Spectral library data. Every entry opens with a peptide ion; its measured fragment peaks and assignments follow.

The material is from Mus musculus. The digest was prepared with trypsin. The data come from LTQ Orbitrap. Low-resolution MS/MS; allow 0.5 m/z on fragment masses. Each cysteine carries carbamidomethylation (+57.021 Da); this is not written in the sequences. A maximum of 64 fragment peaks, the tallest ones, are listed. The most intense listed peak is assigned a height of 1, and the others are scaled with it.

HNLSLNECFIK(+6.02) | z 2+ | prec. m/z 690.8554
- 681.67; 1.000 precursor-H2O++
- 682.41; 0.647
- 673.32; 0.500
- 654.73; 0.441
- 1129.56; 0.435 y9+
- 1016.46; 0.323 y8+
- 1243.67; 0.300 y10+
- 647.47; 0.275
- 672.38; 0.187
- 618.28; 0.177
- 347.11; 0.175 b3-H2O+
- 664.09; 0.171
- 668.30; 0.164
- 645.59; 0.153
- 667.32; 0.150
- 660.93; 0.139
- 678.50; 0.132
- 679.59; 0.125
- 252.17; 0.121 b2+
- 1115.53; 0.109 b9+
- 1128.96; 0.107
- 525.31; 0.103
- 648.49; 0.100
- 646.55; 0.096
- 929.51; 0.089 y7+
- 619.11; 0.086
- 643.15; 0.086
- 1228.67; 0.083 b10+
- 637.06; 0.078
- 1226.48; 0.076
- 573.42; 0.074 y4+
- 816.54; 0.071 y6+
- 808.56; 0.068 b7+
- 666.63; 0.068
- 675.85; 0.064
- 674.60; 0.061
- 1254.67; 0.060
- 655.47; 0.058
- 1130.56; 0.057 y9+ isotope
- 683.08; 0.056
- 411.43; 0.054
- 1155.74; 0.054
- 680.37; 0.053
- 298.23; 0.052
- 676.81; 0.050
- 653.80; 0.046
- 524.21; 0.046
- 781.59; 0.044
- 1015.32; 0.043
- 394.30; 0.042
- 609.77; 0.040
- 413.32; 0.037 y3+
- 365.35; 0.037 b3+
- 1005.23; 0.036
- 1098.59; 0.036 b9-NH3+
- 1244.74; 0.035 y10+ isotope
- 613.64; 0.034
- 987.24; 0.033
- 622.86; 0.032
- 1116.66; 0.032 b9+ isotope
- 1211.68; 0.031 b10-NH3+
- 1017.64; 0.031 y8+ isotope
- 669.35; 0.030
- 968.45; 0.029 b8+
Reliability: 0.99